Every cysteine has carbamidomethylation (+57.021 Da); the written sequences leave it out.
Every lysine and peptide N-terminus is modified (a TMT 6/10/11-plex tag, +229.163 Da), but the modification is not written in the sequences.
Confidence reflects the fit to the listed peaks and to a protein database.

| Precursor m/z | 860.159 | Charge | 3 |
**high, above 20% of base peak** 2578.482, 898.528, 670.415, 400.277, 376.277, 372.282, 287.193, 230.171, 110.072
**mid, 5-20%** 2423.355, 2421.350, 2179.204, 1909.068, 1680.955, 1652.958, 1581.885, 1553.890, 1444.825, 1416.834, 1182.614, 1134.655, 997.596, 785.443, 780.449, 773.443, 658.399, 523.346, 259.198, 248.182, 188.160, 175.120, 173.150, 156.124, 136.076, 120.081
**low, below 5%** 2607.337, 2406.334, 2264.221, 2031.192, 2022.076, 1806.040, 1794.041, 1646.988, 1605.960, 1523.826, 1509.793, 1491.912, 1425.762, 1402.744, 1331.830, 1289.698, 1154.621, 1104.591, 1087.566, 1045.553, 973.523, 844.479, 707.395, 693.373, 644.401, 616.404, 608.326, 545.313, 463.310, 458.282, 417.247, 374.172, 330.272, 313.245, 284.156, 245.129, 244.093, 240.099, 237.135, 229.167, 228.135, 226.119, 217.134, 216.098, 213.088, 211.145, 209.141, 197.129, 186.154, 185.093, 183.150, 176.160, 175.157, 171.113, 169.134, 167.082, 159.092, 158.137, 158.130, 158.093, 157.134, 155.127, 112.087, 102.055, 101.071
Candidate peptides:
- GLPFEAENKHVIDFFK, probability 99%
PTMs: only the fixed ones; Explained intensity: 71%; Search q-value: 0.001; Source protein: RNA-binding protein 12 (RBM12, Q9NTZ6); Location: 436-451; Neutral mass: 2577.455 Da; Order taken from the database: P3-F4
Peak assignments: E immonium at 102.055; H immonium at 110.072; F immonium at 120.081; internal-LP-CO at 183.150; internal-HV-CO at 209.141; internal-LP at 211.145; internal-EN-CO at 216.098; internal-PF-CO at 217.134; whole tag at 230.171; internal-HV at 237.135; internal-EN at 244.093; internal-PF at 245.129; a1 at 259.198; b1 at 287.193; a2 at 372.282; internal-PFE at 374.172; y1 at 376.277; b2 at 400.277; y2 at 523.346; a4 at 616.404; b4 at 644.401; y3 at 670.415; b5 at 773.443; y4 at 785.443; b6 at 844.479; y5 at 898.528; b7 at 973.523; y6 at 997.596; b8 at 1087.566; y7 at 1134.655; a9 at 1416.834; b9 at 1444.825; y8 at 1491.912; a10 at 1553.890; b10 at 1581.885; y9 at 1605.960; a11 at 1652.958; b11 at 1680.955; b12 at 1794.041; y11 at 1806.040; b13 at 1909.068; y14 at 2179.204; p at 2578.482

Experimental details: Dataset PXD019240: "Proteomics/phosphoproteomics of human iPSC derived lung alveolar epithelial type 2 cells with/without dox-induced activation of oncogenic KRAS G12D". Source organism: Homo sapiens. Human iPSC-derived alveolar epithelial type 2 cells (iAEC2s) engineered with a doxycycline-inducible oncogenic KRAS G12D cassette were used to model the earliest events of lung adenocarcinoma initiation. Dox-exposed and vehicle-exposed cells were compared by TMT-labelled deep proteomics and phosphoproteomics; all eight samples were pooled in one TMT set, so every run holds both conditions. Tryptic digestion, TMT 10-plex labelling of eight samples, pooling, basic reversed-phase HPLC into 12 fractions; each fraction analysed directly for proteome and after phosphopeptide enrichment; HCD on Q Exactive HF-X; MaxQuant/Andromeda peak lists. Conditions of this sample: strain: iPSC line with NKX2-1 GFP and SFTPC tdTomato reporters; material: iPSC-derived alveolar epithelial type 2 cells; genotype: doxycycline-inducible KRAS G12D in AAVS1; extract: whole proteome; tmt mix: doxycycline vs vehicle. The peptides come from proteins digested with trypsin. Source instrument: Q Exactive HF-X. Multiply charged fragments may be listed at their singly charged m/z, since the data were charge-deconvoluted.